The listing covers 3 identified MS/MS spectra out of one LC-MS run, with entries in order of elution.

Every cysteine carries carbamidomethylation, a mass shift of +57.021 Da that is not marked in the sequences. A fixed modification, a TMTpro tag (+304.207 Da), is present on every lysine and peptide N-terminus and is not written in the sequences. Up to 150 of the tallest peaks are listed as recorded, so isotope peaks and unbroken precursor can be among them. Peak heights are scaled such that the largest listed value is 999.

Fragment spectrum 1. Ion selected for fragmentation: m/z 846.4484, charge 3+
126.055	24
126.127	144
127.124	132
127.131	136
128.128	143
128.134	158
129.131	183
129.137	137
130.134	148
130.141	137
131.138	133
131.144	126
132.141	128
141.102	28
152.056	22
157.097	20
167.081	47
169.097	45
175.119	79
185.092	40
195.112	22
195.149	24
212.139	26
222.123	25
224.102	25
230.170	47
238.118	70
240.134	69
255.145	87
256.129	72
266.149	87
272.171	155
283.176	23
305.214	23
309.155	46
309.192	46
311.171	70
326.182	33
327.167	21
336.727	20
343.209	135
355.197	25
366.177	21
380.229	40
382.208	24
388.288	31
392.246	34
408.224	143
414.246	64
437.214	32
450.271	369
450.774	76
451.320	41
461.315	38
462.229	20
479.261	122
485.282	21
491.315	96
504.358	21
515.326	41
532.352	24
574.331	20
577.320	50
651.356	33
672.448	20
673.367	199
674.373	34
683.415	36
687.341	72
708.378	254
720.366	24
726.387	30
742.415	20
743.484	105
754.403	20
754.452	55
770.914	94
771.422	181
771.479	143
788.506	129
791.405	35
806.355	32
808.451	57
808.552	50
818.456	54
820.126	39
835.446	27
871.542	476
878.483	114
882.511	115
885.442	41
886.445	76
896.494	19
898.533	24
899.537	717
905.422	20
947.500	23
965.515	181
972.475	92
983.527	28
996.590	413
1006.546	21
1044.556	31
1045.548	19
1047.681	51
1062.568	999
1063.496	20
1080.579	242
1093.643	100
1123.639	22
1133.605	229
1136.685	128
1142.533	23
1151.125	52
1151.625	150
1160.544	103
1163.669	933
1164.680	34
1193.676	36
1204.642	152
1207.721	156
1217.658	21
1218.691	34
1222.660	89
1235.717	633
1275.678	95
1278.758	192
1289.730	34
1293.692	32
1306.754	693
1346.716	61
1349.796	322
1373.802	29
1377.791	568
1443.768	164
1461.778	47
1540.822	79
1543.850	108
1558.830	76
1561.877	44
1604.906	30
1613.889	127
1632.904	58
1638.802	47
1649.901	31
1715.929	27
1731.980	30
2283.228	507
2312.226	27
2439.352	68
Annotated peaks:
- 126.127: reporter ion
- 127.124: reporter ion
- 127.131: reporter ion
- 128.128: reporter ion
- 128.134: reporter ion
- 129.131: reporter ion
- 129.137: reporter ion
- 130.134: reporter ion
- 130.141: reporter ion
- 131.138: reporter ion
- 131.144: reporter ion
- 132.141: reporter ion
- 141.102: AP-CO internal
- 157.097: VG internal
- 167.081: PS-H2O internal
- 169.097: AP internal
- 175.119: y1+
- 185.092: PS internal
- 195.112: PP internal
- 238.118: APS-H2O internal
- 240.134: APA internal
- 255.145: y2-NH3+
- 256.129: APS internal
- 266.149: PPA internal
- 272.171: y2+
- 305.214: whole tag
- 311.171: APAA internal
- 326.182: y3-NH3+
- 327.167: AAPS internal
- 343.209: y3+
- 355.197: PSAV internal
- 382.208: PAAAA internal
- 408.224: PPAAA internal
- 414.246: y4+
- 450.271: b6++
- 450.774: b6++ iso1
- 461.315: b1+
- 479.261: PPAAAA internal
- 485.282: y5+
- 504.358: a2+
- 515.326: b2-NH3+
- 532.352: b2+
- 574.331: b9-NH3++
- 651.356: y7-H3PO4+
- 683.415: b4-NH3+
- 708.378: y8-H3PO4+
- 743.484: a5+
- 754.452: b5-NH3+
- 770.914: y18-H3PO4++
- 771.479: b5+
- 806.355: y8+
- 808.451: b15-NH3++
- 871.542: a6+
- 878.483: y10-H3PO4+
- 882.511: b6-NH3+
- 899.537: b6+
- 905.422: y9+
- 965.515: y11-H3PO4+
- 996.590: b7+
- 1063.496: y11+
- 1093.643: b8+
- 1142.533: y12-H2O+
- 1160.544: y12+
- 1204.642: y14-H3PO4+
- 1207.721: a10+
- 1218.691: b10-NH3+
- 1235.717: b10+
- 1275.678: y15-H3PO4+
- 1278.758: a11+
- 1289.730: b11-NH3+
- 1306.754: b11+
- 1346.716: y16-H3PO4+
- 1349.796: a12+
- 1377.791: b12+
- 1443.768: y17-H3PO4+
- 1540.822: y18-H3PO4+
- 1561.877: b14+
- 1632.904: b15+
- 1638.802: y18+
- 1731.980: b16+
Matches:
1. RAPAAQPPAAAAPSAVGS[Phospho]PAAAPR (prob. 99%)

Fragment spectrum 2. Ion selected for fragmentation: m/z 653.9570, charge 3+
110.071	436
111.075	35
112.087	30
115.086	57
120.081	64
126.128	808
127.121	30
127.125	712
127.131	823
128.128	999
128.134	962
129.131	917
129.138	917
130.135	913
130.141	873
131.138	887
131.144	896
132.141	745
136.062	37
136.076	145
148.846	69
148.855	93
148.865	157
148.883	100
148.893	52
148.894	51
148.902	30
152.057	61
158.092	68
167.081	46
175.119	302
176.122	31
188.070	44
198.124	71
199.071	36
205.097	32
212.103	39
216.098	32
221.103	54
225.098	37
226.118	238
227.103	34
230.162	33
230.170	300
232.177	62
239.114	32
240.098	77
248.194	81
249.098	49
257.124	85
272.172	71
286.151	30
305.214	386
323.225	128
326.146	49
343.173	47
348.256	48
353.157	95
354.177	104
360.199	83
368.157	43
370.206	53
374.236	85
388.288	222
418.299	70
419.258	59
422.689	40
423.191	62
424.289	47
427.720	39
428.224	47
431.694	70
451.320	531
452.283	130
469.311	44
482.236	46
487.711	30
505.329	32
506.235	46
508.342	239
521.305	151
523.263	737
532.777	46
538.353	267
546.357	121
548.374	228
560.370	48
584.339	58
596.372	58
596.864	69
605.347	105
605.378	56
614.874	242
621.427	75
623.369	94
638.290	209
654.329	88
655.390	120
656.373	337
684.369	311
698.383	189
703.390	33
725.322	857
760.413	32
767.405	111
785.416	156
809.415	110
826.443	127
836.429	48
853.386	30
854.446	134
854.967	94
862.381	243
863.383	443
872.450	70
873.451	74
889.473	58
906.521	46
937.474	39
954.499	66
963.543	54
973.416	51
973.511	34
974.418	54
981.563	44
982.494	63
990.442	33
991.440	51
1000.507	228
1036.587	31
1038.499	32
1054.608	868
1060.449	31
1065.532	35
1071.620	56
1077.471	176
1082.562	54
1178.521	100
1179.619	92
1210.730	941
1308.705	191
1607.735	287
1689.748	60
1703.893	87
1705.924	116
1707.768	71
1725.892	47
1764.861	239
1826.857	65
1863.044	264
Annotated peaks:
- 110.071: H immonium
- 111.075: H immonium iso1
- 112.087: R-NH3 immonium
- 120.081: F immonium
- 126.128: reporter ion
- 127.121: reporter ion
- 127.125: reporter ion
- 127.131: reporter ion
- 128.128: reporter ion
- 128.134: reporter ion
- 129.131: reporter ion
- 129.138: reporter ion
- 130.135: reporter ion
- 130.141: reporter ion
- 131.138: reporter ion
- 131.144: reporter ion
- 132.141: reporter ion
- 136.076: Y immonium
- 158.092: y1-NH3+
- 175.119: y1+
- 176.122: y1+ iso1
- 286.151: y2-NH3+
- 305.214: whole tag
- 343.173: y3-NH3+
- 353.157: SQH internal
- 360.199: y3+
- 422.689: y7-H2O++
- 424.289: a1+
- 431.694: y7++
- 452.283: b1+
- 506.235: y4-NH3+
- 521.305: b2-H3PO4+
- 523.263: y4+
- 638.290: y5+
- 684.369: b3-H3PO4+
- 725.322: y6+
- 785.416: b4-H3PO4+
- 862.381: y7+
- 872.450: b5-H3PO4+
- 873.451: b5-H3PO4+ iso1
- 973.416: y8-NH3+
- 974.418: y8-NH3+ iso1
- 990.442: y8+
- 1000.507: b6-H3PO4+
- 1060.449: y9-NH3+
- 1077.471: y9+
- 1178.521: y10+
Matches:
1. FS[Phospho]YTSQHSDYGQR (prob. 98%)

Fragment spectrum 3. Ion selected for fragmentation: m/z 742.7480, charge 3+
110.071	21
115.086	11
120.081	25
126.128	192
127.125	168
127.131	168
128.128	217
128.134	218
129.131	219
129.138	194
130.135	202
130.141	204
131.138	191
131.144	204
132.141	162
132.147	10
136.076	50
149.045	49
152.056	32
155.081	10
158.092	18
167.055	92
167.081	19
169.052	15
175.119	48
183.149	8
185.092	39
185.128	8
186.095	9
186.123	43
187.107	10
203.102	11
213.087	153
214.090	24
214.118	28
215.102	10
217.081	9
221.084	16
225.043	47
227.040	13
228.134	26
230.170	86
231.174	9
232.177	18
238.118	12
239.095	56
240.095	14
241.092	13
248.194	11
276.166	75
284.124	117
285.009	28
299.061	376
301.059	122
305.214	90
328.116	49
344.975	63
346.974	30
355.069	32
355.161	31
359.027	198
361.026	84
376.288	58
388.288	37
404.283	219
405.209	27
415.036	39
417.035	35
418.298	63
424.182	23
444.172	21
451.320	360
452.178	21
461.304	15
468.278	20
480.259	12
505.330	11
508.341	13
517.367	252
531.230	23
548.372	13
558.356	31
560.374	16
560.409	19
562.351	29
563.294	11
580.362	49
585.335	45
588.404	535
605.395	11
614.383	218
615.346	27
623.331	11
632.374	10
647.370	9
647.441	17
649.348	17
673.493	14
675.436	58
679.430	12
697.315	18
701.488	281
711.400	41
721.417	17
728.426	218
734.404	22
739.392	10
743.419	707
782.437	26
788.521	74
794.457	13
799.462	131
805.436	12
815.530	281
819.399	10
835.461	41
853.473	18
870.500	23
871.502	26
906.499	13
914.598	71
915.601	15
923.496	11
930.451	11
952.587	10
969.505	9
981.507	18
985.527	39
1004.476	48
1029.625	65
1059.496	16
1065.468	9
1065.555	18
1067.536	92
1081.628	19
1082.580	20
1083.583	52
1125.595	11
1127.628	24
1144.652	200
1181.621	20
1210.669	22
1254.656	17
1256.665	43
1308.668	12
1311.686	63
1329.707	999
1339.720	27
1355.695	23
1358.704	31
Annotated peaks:
- 126.128: reporter ion
- 127.125: reporter ion
- 127.131: reporter ion
- 128.128: reporter ion
- 128.134: reporter ion
- 129.131: reporter ion
- 129.138: reporter ion
- 130.135: reporter ion
- 130.141: reporter ion
- 131.138: reporter ion
- 131.144: reporter ion
- 132.141: reporter ion
- 132.147: reporter ion
- 136.076: Y immonium
- 185.092: DP-CO internal
- 185.128: IA internal
- 186.095: DP-CO internal iso1
- 186.123: NV-CO internal
- 187.107: VD-CO internal
- 213.087: DP internal
- 214.090: DP internal iso1
- 214.118: NV internal
- 215.102: VD internal
- 228.134: IN internal
- 284.124: PDA internal
- 305.214: whole tag
- 328.116: DDP internal
- 355.161: PDAA internal
- 376.288: a1+
- 404.283: b1+
- 444.172: NVDD internal
- 451.320: y1+
- 517.367: b2+
- 560.409: a3+
- 588.404: b3+
- 614.383: y2+
- 673.493: a4+
- 701.488: b4+
- 711.400: y3-NH3+
- 728.426: y3+
- 782.437: y4-NH3+
- 799.462: y4+
- 815.530: b5+
- 853.473: y5-NH3+
- 870.500: y5+
- 871.502: y5+ iso1
- 914.598: b6+
- 915.601: b6+ iso1
- 985.527: y6+
- 1029.625: b7+
- 1065.555: y7-NH3+
- 1082.580: y7+
- 1127.628: b8-NH3+
- 1144.652: b8+
Matches:
1. VIAINVDDPDAANYK (prob. 99%)

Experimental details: The sample material stems from Mus musculus. The study asks whether the phosphatases Phlpp1 and Phlpp2 regulate endochondral ossification and how their loss changes chondrocyte signaling. Chondrocytes from wild type, Phlpp1-/-, Phlpp2-/- and Phlpp1/2 double knockout mice were profiled by TMTpro-multiplexed total and phospho-proteomics, alongside transcriptomics. Cell lysis in SDS/TEAB, S-trap trypsin digestion, TMTpro labelling, basic pH fractionation into 12 concatenated fractions; part analysed as total proteome, rest Fe-NTA phosphopeptide enriched; nanoLC C18 120 min gradient, Orbitrap Eclipse DDA. Sample conditions: material: chondrocytes; extract: phosphopeptide enriched (Fe-NTA); fraction: 05. Proteins were cut into peptides with trypsin.